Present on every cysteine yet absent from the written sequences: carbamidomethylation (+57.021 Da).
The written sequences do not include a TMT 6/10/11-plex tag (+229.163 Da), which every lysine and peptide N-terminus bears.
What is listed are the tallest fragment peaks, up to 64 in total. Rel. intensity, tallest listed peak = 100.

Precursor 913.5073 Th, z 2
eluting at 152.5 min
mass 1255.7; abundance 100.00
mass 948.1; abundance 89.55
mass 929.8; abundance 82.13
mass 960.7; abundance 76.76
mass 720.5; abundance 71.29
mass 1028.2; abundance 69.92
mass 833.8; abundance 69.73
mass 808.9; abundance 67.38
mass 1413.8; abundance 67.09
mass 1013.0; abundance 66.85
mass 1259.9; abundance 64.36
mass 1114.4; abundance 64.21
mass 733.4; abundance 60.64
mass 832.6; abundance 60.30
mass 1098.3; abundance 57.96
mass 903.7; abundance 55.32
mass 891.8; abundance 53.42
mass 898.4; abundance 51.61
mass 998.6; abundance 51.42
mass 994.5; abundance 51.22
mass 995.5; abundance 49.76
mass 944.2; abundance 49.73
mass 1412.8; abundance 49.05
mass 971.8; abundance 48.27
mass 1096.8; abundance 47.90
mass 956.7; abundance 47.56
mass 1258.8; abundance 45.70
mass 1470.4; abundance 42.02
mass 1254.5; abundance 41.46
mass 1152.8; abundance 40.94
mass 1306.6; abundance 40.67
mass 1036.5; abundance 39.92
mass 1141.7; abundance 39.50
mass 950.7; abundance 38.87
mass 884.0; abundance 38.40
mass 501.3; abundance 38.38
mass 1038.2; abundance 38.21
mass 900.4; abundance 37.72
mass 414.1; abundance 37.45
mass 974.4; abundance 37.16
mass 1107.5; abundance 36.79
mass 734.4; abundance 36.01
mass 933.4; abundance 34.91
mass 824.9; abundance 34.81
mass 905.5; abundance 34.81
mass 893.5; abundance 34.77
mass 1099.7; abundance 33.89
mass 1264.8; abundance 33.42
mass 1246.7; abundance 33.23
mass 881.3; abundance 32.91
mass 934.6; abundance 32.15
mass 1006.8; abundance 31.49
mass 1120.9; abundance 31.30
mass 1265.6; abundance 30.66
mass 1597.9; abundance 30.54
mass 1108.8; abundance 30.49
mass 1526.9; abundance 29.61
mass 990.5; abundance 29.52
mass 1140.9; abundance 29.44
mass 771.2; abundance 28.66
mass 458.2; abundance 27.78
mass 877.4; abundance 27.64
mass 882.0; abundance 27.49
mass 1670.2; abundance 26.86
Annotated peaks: 501.3 -> b3 | 733.4 -> y4 | 734.4 -> y4 isotope | 832.6 -> b6 | 893.5 -> y5 | 933.4 -> b7 | 994.5 -> y6 | 1107.5 -> y7 | 1254.5 -> y8 | 1264.8 -> b10 | 1265.6 -> b10 isotope | 1412.8 -> y10
Assignment: ALSAFLTCGNWK (90%)
Modified residues: only the fixed ones
Molecular formula: C78[13C]8H134N18[15N]2O21S
Theoretical neutral mass: 1824.9962 Da
Error: +2.1 ppm
Backbone bonds with an ion: 8 of 11
Source protein: Elongator complex protein 1 (ELP1, O95163)
Residues: 1018-1029
Taxon: Homo sapiens

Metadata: Organism(s): Homo sapiens. Digestion of the proteins employed trypsin. The mass spectrometer used was Orbitrap Fusion, with CID as the fragmentation method. Fragments were measured at unit resolution, so match them within 0.5 m/z.